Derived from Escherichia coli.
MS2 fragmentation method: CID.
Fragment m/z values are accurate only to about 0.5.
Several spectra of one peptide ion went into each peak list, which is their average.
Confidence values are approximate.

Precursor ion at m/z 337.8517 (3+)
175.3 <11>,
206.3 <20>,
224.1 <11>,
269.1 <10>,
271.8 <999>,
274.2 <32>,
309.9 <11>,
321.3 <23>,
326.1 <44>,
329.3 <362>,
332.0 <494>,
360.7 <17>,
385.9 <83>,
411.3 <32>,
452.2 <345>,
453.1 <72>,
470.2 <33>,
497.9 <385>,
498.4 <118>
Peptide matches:
- QLIDMHVR	secure, 99%
Modifications: none | Monoisotopic mass: 1010.5331 Da | Protein: Class B acid phosphatase (aphA, P0AE22) | Taxon: Escherichia coli | Residues whose order the peaks leave open: Q1-L2, V7-R8
Identified fragments:
y3²⁺: 206.3
y4²⁺: 271.8
y2: 274.2
y5²⁺: 329.3
prec-H2O³⁺: 332.0
y6²⁺: 385.9
y3: 411.3
b4: 470.2